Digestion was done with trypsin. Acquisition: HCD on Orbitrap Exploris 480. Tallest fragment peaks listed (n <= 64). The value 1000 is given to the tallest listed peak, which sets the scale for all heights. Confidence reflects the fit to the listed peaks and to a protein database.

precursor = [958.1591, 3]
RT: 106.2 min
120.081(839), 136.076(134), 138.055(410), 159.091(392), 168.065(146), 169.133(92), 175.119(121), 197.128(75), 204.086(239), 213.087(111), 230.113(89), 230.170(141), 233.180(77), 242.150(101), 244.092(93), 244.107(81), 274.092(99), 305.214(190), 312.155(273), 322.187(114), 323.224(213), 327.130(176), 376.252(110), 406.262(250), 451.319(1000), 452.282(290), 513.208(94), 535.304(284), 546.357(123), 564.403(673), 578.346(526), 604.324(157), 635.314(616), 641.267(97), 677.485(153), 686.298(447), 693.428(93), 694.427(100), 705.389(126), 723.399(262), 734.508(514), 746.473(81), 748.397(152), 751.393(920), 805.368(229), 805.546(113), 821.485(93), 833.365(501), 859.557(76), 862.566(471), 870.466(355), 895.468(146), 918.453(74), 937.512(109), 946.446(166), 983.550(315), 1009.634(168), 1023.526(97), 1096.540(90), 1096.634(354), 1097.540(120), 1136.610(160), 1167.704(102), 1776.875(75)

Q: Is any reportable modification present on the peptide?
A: Yes. Mods: a TMTpro tag on the N-terminus, trioxidation on C3 and a TMTpro tag on K21.

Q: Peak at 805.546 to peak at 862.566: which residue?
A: The spacing comes out at 57.020. That corresponds to glycine (G), residue mass 57.021.

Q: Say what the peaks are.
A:
m/z 120.08: imm(F)
m/z 159.09: imm(W)
m/z 230.11: internal TQ
m/z 242.15: internal AGL
m/z 244.11: internal GW
m/z 305.21: cleaved tag
m/z 406.26: b1
m/z 451.32: y1
m/z 535.30: b2
m/z 564.40: y2
m/z 677.49: y3
m/z 686.30: b3
m/z 734.51: y4
m/z 805.37: a4
m/z 805.55: y5
m/z 833.37: b4
m/z 862.57: y6
m/z 918.45: a5
m/z 946.45: b5
m/z 1009.63: y7
m/z 1167.70: y9

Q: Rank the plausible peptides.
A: (tmtpro)-TEC(triox)FITGWGETQGTFGAGLLK(tmtpro), fairly high, 90%

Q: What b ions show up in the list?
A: b1, b2, b3, b4 and b5.